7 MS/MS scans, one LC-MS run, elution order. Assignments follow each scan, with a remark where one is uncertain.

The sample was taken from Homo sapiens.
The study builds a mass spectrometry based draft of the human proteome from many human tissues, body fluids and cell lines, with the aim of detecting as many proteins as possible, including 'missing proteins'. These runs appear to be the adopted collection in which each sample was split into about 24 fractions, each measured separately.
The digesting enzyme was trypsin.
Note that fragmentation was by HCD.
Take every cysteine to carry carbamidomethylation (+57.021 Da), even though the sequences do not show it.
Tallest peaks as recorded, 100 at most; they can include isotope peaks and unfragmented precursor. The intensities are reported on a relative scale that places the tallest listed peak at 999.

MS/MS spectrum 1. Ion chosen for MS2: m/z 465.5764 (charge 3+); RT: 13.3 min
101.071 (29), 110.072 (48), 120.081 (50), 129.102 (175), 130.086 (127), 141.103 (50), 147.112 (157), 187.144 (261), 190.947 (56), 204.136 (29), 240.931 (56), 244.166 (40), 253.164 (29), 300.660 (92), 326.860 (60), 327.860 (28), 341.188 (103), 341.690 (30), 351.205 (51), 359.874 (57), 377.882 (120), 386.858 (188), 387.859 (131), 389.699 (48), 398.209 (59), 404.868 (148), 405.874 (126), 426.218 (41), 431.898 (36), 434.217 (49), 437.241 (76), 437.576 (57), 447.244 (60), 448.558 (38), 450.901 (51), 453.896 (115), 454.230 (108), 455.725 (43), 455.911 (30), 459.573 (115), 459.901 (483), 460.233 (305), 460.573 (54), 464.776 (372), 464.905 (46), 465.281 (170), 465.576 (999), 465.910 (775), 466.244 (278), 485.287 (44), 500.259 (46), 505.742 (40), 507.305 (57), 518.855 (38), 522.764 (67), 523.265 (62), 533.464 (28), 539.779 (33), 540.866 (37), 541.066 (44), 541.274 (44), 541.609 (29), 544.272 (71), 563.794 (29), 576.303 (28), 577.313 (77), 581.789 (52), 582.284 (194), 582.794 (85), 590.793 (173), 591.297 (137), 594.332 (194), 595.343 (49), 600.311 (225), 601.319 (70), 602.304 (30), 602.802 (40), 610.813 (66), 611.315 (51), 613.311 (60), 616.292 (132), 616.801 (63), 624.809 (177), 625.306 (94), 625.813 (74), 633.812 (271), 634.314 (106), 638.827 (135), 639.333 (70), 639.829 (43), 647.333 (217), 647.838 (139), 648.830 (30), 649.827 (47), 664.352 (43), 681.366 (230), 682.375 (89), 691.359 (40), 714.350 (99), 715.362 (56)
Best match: not identified

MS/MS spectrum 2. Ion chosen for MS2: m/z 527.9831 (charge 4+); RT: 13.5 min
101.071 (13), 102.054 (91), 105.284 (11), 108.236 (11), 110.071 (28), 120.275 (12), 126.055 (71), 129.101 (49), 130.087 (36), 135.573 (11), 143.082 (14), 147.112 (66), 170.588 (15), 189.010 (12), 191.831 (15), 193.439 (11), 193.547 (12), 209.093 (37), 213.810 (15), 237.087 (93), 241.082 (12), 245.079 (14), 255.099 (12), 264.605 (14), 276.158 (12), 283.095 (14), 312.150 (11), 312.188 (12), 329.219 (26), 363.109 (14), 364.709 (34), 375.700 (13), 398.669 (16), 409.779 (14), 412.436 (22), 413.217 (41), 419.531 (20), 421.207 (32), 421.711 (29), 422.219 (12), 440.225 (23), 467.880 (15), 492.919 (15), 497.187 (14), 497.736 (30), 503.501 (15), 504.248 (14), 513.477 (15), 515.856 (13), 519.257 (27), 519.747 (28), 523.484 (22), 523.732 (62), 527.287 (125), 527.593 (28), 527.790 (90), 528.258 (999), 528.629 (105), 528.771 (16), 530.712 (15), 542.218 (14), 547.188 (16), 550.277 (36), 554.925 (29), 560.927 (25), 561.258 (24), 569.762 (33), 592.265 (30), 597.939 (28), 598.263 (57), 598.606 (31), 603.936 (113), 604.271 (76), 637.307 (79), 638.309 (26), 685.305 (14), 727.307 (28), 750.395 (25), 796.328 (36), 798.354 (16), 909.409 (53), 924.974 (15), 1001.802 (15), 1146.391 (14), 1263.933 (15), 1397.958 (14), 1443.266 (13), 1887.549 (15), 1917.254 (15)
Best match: [Acetyl]-QEEEREQGSDEISHHEK (confidence 99%)
Source protein: Caldesmon (CALD1, Q05682)
Species: Homo sapiens
Ion assignments: 603.936 is y15+++; 102.054 is imm(E); 637.307 is y5; 604.271 is y15+++ isotope; 147.112 is y1; 523.732 is precursor-NH3++++; 413.217 is y3; 130.087 is y1-NH3; 550.277 is y4; 569.762 is y10++; 497.736 is y8++; 110.071 is imm(H); 638.309 is y5 isotope; 560.927 is y14+++; 750.395 is y6; 561.258 is y14+++ isotope; 440.225 is y7++; 523.484 is precursor-H2O++++; 283.095 is b2-NH3; 143.082 is a1; 375.700 is y6++; 101.071 is imm(Q); 276.158 is y2

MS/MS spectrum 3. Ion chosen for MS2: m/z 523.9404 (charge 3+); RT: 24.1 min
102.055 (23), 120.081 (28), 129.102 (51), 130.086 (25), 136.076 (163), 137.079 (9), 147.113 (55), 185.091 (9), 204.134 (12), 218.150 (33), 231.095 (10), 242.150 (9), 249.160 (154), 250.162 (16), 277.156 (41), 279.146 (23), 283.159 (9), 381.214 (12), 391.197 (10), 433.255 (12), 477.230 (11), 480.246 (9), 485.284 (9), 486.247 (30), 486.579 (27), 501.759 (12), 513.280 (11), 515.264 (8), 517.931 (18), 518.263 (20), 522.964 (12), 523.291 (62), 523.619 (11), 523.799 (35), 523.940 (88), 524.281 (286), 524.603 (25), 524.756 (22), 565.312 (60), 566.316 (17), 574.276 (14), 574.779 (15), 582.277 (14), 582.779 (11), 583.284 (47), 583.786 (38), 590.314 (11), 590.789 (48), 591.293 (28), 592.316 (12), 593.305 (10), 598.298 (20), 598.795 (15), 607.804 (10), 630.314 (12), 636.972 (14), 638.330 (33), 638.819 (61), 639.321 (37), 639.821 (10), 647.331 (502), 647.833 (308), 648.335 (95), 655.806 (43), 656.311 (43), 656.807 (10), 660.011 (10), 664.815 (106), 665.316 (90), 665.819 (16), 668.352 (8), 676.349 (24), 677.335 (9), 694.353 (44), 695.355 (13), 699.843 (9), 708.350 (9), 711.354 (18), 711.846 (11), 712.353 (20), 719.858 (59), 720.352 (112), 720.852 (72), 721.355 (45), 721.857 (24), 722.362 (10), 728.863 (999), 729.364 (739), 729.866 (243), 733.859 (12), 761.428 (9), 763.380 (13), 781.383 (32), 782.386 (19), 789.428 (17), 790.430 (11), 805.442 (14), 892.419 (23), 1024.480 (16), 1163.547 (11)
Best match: IYLRNESEFRDK (confidence 99%)
Source protein: Integrin alpha-5 (ITGA5, P08648)
Species: Homo sapiens
Ion assignments: 728.863 is y11++; 729.364 is y11++ isotope; 647.331 is y10++; 647.833 is y10++ isotope; 729.866 is y11++ 2nd isotope; 136.076 is imm(Y); 249.160 is a2; 720.352 is y11-NH3++; 648.335 is y10++ 2nd isotope; 523.940 is precursor+++; 720.852 is y11-NH3++ isotope; 638.819 is y10-NH3++; 565.312 is y4; 719.858 is y11-H2O++; 147.113 is y1; 129.102 is y1-H2O; 590.789 is y9++; 721.355 is y11-NH3++ 2nd isotope; 694.353 is y5; 277.156 is b2; 639.321 is y10-NH3++ isotope; 638.330 is y10-H2O++; 781.383 is y6; 486.247 is y11+++; 591.293 is y9++ isotope; 120.081 is imm(F); 486.579 is y11+++ isotope; 130.086 is y1-NH3; 721.857 is y11-NH3++ 3rd isotope; 676.349 is y5-H2O; 892.419 is y7-H2O; 102.055 is imm(E); 712.353 is b11++; 518.263 is precursor-NH3+++; 782.386 is y6 isotope; 517.931 is precursor-H2O+++; 566.316 is y4 isotope; 789.428 is b6; 1024.480 is y8; 250.162 is a2 isotope; 582.277 is y9-NH3++; 763.380 is y6-H2O; 695.355 is y5 isotope; 433.255 is internal YLR; 1163.547 is y9-NH3; 790.430 is b6 isotope; 582.779 is y9-NH3++ isotope; 513.280 is internal LRNE; 639.821 is y10-NH3++ 2nd isotope; 391.197 is y6++; 137.079 is imm(Y) isotope; 283.159 is y4++; 761.428 is a6

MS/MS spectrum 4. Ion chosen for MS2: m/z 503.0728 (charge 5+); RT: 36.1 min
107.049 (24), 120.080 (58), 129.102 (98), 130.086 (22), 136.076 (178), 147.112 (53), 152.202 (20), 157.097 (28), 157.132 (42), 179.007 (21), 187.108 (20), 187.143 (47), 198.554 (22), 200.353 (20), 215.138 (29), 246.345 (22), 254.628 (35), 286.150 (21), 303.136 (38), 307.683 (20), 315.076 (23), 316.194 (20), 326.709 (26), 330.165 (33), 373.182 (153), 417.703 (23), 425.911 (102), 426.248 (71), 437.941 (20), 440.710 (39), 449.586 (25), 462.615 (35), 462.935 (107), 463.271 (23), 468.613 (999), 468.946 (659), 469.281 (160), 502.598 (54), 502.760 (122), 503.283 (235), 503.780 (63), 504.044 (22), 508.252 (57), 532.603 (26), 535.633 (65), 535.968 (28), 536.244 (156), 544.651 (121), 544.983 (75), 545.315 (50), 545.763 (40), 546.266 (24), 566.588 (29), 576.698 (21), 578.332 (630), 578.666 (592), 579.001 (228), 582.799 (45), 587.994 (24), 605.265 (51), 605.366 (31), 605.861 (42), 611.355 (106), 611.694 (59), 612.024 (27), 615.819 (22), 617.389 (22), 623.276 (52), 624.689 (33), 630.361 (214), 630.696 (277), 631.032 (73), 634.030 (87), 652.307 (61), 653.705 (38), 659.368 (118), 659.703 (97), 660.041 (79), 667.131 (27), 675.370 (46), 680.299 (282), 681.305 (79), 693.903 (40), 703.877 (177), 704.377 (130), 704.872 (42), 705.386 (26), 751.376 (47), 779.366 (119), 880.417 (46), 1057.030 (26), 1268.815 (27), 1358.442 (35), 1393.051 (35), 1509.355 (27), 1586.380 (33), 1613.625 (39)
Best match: RESYSGVTLDPRGIYGTISRRK (confidence 90%)
Source protein: Complement C5 (C5, P01031)
Species: Homo sapiens
Ion assignments: 468.613 is y12+++; 468.946 is y12+++ isotope; 578.332 is y15+++; 578.666 is y15+++ isotope; 680.299 is b6; 630.696 is y17+++ isotope; 579.001 is y15+++ 2nd isotope; 630.361 is y17+++; 136.076 is imm(Y); 469.281 is y12+++ 2nd isotope; 536.244 is b4; 373.182 is b3; 544.651 is y14+++; 779.366 is b7; 659.368 is y18+++; 611.355 is y16+++; 129.102 is y1-H2O; 659.703 is y18+++ isotope; 681.305 is b6 isotope; 660.041 is y18+++ 2nd isotope; 544.983 is y14+++ isotope; 631.032 is y17+++ 2nd isotope; 652.307 is a6; 611.694 is y16+++ isotope; 508.252 is a4; 147.112 is y1; 623.276 is b5; 605.265 is b5-H2O; 545.315 is y14+++ 2nd isotope; 751.376 is a7; 187.143 is internal TL-CO; 880.417 is b8; 545.763 is b10-H2O++; 693.903 is y12-NH3++; 440.710 is b8++; 303.136 is b5-H2O++; 330.165 is internal TLD; 215.138 is internal TL; 157.097 is internal GV; 612.024 is y16+++ 2nd isotope; 546.266 is b10-H2O++ isotope; 130.086 is y1-NH3; 286.150 is b2

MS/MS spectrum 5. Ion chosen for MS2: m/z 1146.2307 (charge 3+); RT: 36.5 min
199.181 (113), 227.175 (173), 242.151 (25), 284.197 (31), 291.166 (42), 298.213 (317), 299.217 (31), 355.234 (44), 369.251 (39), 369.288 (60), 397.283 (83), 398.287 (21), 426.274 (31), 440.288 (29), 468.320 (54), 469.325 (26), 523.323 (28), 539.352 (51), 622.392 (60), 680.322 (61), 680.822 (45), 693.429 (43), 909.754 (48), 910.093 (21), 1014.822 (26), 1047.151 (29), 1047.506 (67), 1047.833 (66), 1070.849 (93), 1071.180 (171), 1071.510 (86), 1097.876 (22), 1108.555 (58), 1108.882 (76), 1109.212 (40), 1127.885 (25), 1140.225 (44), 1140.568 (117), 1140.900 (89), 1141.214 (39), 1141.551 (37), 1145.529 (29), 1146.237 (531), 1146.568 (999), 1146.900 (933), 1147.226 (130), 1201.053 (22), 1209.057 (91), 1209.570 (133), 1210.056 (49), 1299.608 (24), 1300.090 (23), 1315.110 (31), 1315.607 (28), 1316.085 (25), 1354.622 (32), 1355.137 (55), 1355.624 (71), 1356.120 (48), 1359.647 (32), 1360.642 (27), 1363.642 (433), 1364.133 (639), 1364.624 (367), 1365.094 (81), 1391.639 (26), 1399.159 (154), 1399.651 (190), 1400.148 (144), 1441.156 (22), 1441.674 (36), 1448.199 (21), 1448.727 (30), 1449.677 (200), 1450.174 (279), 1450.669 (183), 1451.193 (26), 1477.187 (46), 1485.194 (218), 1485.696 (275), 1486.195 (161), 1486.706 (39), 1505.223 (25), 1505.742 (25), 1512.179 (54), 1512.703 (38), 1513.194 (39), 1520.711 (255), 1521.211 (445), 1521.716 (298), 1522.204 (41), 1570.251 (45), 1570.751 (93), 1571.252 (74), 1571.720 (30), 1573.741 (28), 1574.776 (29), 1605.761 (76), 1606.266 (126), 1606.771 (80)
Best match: LLAVAATAPPDAPNREEVFDERAANFENHSGK (confidence 99%)
Source protein: Vinculin (VCL, P18206)
Species: Homo sapiens
Ion assignments: 1146.568 is precursor+++ isotope; 1146.900 is precursor+++ 2nd isotope; 1364.133 is y24++ isotope; 1146.237 is precursor+++; 1521.211 is y28++ isotope; 1363.642 is y24++; 1364.624 is y24++ 2nd isotope; 298.213 is b3; 1521.716 is y28++ 2nd isotope; 1450.174 is y26++ isotope; 1485.696 is y27++ isotope; 1520.711 is y28++; 1485.194 is y27++; 1449.677 is y26++; 1399.651 is y25++ isotope; 1450.669 is y26++ 2nd isotope; 227.175 is b2; 1071.180 is y30+++ isotope; 1486.195 is y27++ 2nd isotope; 1399.159 is y25++; 1400.148 is y25++ 2nd isotope; 1147.226 is precursor+++ 3rd isotope; 1606.266 is y30++ isotope; 1140.568 is precursor-NH3+++; 199.181 is a2; 1070.849 is y30+++; 1570.751 is y29++ isotope; 1209.057 is y21++; 1140.900 is precursor-NH3+++ isotope; 1071.510 is y30+++ 2nd isotope; 397.283 is b4; 1606.771 is y30++ 2nd isotope; 1605.761 is y30++; 1571.252 is y29++ 2nd isotope; 680.322 is y12++; 622.392 is b7-H2O; 369.288 is a4; 1512.179 is y28-NH3++; 468.320 is b5; 539.352 is b6; 1570.251 is y29++; 680.822 is y12++ isotope; 355.234 is internal LAVA; 1140.225 is precursor-H2O+++; 693.429 is b8-H2O; 291.166 is y3; 1486.706 is y27++ 3rd isotope; 1359.647 is y12; 1354.622 is y24-H2O++; 284.197 is internal LAV; 299.217 is b3 isotope; 1315.110 is y23++; 1315.607 is y23++ isotope; 1573.741 is b29++; 1360.642 is y12 isotope; 469.325 is b5 isotope; 242.151 is internal AVA; 1505.223 is b28++; 1441.156 is y26-NH3++; 1448.199 is b27++; 398.287 is b4 isotope

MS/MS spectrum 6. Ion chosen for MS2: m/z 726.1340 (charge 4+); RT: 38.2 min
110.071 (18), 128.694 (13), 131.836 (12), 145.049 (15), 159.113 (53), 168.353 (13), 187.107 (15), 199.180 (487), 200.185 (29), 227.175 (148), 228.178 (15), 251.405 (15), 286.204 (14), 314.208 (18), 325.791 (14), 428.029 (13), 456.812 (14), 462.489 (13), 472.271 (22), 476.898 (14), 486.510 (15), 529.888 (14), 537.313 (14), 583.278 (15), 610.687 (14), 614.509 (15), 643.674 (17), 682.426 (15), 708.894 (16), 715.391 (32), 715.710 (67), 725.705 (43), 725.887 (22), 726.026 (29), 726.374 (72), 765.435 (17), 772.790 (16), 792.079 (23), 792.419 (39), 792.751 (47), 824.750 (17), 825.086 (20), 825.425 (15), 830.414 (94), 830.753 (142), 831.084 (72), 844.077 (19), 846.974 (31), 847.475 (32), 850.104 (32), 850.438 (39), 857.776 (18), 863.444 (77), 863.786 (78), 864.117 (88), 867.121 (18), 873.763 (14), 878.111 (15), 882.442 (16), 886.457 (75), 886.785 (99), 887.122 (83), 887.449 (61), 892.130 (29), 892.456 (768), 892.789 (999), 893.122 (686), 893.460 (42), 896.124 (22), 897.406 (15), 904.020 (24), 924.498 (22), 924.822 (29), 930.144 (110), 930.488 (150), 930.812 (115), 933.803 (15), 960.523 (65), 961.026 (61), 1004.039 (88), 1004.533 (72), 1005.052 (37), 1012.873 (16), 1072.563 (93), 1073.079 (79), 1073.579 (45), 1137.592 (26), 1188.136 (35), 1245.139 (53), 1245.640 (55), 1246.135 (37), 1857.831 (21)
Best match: LISVDTEHSNIYLQNGPDRIGRLYK (confidence 90%)
Source protein: Ceruloplasmin (CP, P00450)
Species: Homo sapiens
Ion assignments: 892.789 is y23+++ isotope; 892.456 is y23+++; 893.122 is y23+++ 2nd isotope; 199.180 is a2; 227.175 is b2; 830.753 is y21+++ isotope; 930.144 is y24+++; 830.414 is y21+++; 1072.563 is y18++; 1004.039 is y17++; 864.117 is y22+++ 2nd isotope; 863.786 is y22+++ isotope; 863.444 is y22+++; 831.084 is y21+++ 2nd isotope; 1004.533 is y17++ isotope; 960.523 is y16++; 961.026 is y16++ isotope; 1245.640 is y21++ isotope; 159.113 is internal SV-CO; 1245.139 is y21++; 792.751 is y20+++ 2nd isotope; 893.460 is y23+++ 3rd isotope; 792.419 is y20+++ isotope; 1246.135 is y21++ 2nd isotope; 715.391 is y18+++; 847.475 is y14++ isotope; 846.974 is y14++; 200.185 is a2 isotope; 792.079 is y20+++; 110.071 is imm(H); 314.208 is b3; 765.435 is y13++; 708.894 is y12++; 228.178 is b2 isotope; 187.107 is internal SV

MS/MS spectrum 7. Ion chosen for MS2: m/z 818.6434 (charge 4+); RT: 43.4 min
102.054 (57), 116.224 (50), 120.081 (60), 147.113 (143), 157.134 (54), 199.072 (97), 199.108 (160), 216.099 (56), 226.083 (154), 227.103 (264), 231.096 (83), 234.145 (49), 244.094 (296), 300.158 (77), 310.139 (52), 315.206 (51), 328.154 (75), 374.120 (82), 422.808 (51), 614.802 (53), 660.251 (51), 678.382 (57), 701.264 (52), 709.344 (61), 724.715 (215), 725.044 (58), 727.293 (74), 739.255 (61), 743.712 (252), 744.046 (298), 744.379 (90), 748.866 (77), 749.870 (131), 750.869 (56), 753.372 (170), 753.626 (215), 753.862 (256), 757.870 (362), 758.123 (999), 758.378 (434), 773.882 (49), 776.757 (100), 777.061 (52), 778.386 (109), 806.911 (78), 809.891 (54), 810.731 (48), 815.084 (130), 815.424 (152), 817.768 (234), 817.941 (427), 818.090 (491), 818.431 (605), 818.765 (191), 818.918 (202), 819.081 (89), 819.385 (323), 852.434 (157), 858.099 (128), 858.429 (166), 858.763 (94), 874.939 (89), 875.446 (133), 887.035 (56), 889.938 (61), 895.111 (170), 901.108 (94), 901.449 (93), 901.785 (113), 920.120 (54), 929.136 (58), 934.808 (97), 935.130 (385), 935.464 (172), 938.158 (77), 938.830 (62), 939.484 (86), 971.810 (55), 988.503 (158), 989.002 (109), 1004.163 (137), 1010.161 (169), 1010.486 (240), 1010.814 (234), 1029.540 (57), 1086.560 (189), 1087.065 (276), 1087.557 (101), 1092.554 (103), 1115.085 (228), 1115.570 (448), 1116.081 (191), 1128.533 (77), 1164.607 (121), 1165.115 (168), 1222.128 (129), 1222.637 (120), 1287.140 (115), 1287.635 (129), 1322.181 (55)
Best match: ENPETEEDVGPVVQHIYELRNNGPSSFSK (confidence 99%)
Source protein: Integrin alpha-V (ITGAV, P06756)
Species: Homo sapiens
Ion assignments: 758.123 is y27++++ isotope; 758.378 is y27++++ 2nd isotope; 757.870 is y27++++; 744.046 is y20+++ isotope; 244.094 is b2; 1087.065 is y19++ isotope; 743.712 is y20+++; 1115.085 is y20++; 724.715 is y19+++; 1086.560 is y19++; 1010.161 is y27+++; 1165.115 is y21++ isotope; 858.429 is y23+++ isotope; 988.503 is y17++; 226.083 is b2-H2O; 815.424 is y22+++ isotope; 147.113 is y1; 875.446 is y15++ isotope; 749.870 is y13++; 815.084 is y22+++; 1222.128 is y22++; 858.099 is y23+++; 1164.607 is y21++; 1222.637 is y22++ isotope; 901.785 is y24+++ 2nd isotope; 989.002 is y17++ isotope; 1087.557 is y19++ 2nd isotope; 934.808 is y25+++; 858.763 is y23+++ 2nd isotope; 901.108 is y24+++; 901.449 is y24+++ isotope; 744.379 is y20+++ 2nd isotope; 874.939 is y15++; 374.120 is internal EED; 709.344 is y7; 120.081 is imm(F); 725.044 is y19+++ isotope; 1029.540 is y18-NH3++; 102.054 is a1; 216.099 is a2; 701.264 is internal PETEED; 234.145 is y2